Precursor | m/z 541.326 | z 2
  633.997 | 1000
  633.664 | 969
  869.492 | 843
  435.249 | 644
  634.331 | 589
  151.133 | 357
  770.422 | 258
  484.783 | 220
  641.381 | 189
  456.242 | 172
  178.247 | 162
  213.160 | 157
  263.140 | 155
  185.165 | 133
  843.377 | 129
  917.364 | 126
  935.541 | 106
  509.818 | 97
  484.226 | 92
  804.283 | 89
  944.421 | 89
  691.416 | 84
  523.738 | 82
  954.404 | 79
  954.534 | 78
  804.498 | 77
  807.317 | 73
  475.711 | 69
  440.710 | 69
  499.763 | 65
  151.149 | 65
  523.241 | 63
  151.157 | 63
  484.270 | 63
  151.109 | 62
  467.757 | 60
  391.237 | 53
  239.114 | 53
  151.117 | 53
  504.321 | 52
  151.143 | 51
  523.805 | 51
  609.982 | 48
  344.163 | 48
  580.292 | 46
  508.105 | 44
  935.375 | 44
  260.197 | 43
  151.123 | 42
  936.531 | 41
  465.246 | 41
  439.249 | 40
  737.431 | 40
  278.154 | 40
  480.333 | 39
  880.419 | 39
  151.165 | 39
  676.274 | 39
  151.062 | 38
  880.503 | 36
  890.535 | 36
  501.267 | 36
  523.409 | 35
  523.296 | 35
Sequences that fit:
* IVVEHIIMK, 0.99
Mods: none
Molecular formula: C50H88N12O12S
Backbone bonds with an ion: 8 of 8
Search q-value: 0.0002
Source protein: Transmembrane protein 33 (TMEM33, P57088)
Position in protein: 213-221
Observed mass: 1080.637 Da
Order not fixed by the main ion series: none
Peak labels:
278.15,y2+
391.24,y3+
504.32,y4+
641.38,y5+
770.42,y6+
869.49,y7+
435.25,y7++
484.78,y8++
213.16,b2+
691.42,b6+
804.50,b7+
935.54,b8+
185.17,a2+
465.25,internal-VVEH

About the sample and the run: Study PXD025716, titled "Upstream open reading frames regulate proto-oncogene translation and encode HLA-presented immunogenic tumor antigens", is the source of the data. The sample material stems from Homo sapiens. Experimental condition: material: CD34-enriched hematopoietic progenitor cells from mobilized blood; clinical group: benign (no hematological malignancy); extract: HLA class I peptides (W6/32 immunoaffinity); method: nano-LC-MS/MS, Orbitrap Fusion Lumos, CID, positive. Note that the peptides were measured with no protease digestion. Fragmentation: CID.